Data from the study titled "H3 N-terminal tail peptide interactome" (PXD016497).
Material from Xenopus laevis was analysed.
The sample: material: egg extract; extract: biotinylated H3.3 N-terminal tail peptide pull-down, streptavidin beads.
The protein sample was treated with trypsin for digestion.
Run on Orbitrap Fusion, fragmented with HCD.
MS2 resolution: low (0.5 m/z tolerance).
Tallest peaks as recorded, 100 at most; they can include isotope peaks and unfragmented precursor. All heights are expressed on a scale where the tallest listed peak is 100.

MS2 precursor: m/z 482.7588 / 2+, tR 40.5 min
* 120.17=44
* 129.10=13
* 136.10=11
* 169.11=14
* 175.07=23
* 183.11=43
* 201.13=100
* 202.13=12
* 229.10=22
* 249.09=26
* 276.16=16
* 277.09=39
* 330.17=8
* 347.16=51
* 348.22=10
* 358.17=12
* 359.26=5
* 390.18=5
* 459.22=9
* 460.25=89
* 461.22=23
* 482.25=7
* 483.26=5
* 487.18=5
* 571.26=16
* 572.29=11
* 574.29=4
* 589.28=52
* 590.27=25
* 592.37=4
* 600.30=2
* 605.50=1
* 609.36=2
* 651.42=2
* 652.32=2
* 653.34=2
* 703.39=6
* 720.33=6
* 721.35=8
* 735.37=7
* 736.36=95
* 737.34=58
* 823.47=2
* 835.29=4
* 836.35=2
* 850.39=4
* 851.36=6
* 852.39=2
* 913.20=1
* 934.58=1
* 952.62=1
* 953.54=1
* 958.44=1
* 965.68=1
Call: EVFELATR
Est. probability: 0.99
Modified residues: none | Calculated monoisotopic mass: 963.5025 Da | Precursor mass error: +0.5 ppm | Share of listed intensity explained: 70% | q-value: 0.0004 | Precursor neutral mass: 963.503 Da | Order taken from the database: none
Fragment ions: 175.07 y1, 276.16 y2, 347.16 y3, 460.25 y4, 589.28 y5, 736.36 y6, 835.29 y7, 229.10 b2, 330.17 y3-NH3, 571.26 y5-H2O, 358.17 b3-H2O, 487.18 b4-H2O, 600.30 b5-H2O, 201.13 a2, 120.17 Imm-F, 461.22 y4 M+1, 590.27 y5 M+1, 737.34 y6 M+1, 836.35 y7 M+1